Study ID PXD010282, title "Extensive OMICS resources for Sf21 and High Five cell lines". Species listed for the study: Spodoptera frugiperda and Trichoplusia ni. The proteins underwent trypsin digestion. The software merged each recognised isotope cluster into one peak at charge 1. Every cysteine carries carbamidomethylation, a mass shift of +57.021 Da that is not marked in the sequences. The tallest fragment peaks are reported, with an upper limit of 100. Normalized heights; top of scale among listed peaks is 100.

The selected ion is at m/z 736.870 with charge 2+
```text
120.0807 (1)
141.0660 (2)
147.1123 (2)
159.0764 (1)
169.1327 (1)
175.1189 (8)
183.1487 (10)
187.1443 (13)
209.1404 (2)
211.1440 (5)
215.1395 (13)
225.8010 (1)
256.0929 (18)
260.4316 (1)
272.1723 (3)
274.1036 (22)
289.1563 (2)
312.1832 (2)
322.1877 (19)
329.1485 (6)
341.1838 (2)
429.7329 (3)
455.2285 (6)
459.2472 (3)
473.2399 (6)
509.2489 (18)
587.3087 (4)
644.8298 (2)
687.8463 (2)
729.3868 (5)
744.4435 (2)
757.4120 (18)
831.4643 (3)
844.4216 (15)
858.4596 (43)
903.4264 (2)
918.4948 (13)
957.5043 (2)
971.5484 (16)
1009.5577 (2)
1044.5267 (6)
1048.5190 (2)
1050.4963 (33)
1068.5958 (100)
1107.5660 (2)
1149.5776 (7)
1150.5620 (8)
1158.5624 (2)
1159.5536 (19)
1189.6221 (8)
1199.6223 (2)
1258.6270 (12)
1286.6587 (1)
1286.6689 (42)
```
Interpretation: GTDMPITGIQFHR
ID confidence: 99%
PTMs: none; Matched intensity: 52%; Backbone bonds with an ion: 9 of 12; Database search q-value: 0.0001
Labelled peaks:
- 120.08: imm. F
- 141.07: b2-H2O
- 159.08: b2
- 175.12: y1
- 183.15: int PI-CO
- 187.14: int IT-CO
- 211.14: int PI
- 215.14: int IT
- 256.09: b3-H2O
- 274.10: b3
- 429.73: y7++
- 459.25: y3
- 587.31: y4
- 757.41: y6
- 858.46: y7
- 971.55: y8
- 1068.60: y9